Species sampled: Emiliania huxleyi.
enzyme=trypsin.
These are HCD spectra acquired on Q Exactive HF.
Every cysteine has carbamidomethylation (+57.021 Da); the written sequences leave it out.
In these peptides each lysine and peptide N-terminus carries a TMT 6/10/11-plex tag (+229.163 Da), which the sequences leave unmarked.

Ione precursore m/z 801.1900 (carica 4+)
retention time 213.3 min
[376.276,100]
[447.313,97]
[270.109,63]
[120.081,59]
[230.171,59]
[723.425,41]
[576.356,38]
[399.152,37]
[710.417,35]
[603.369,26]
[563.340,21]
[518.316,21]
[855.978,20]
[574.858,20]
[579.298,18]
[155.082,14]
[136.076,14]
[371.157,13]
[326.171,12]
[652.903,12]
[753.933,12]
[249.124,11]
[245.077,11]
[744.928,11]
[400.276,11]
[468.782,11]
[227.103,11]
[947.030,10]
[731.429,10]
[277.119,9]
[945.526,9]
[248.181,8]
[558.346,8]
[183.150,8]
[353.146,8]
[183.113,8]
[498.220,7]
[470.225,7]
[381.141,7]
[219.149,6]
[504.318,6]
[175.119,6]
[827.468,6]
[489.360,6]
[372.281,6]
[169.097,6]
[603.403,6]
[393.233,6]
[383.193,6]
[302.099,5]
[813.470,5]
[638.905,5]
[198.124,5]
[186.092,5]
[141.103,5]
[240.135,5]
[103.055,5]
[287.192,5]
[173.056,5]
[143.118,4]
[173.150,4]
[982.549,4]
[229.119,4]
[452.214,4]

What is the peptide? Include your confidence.
YADKVLGVDSFGLSAPGDEVFEAK (high, 99%)

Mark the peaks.
376.28 y1
447.31 y2
270.11 int. PGD
120.08 imm(F)
230.17 intact tag
723.43 y4
576.36 y3
399.15 int. PGDE
710.42 b9(2+)
603.37 b7(2+)
518.32 b5(2+)
855.98 b12(2+)
574.86 b6(2+)
579.30 b3
155.08 int. PG
136.08 imm(Y)
652.90 b8(2+)
753.93 b10(2+)
249.12 int. FE-CO
245.08 int. DE
744.93 b10-H2O(2+)
468.78 b4(2+)
947.03 b14-H2O(2+)
277.12 int. FE
558.35 y3-H2O
498.22 int. PGDEV
827.47 b11(2+)
169.10 int. AP
393.23 b1
302.10 int. GDE
141.10 int. AP-CO
173.06 int. GD
982.55 b15-H2O(2+)
229.12 int. EV

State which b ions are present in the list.
b1, b3, b4, b5, b6, b7, b8, b9, b10, b11 and b12.

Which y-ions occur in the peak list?
y1, y2, y3 and y4.

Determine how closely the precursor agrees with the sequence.
Calculated m/z: 801.1876; error: +3.0 ppm.

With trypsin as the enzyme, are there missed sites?
Yes, 1: after K4.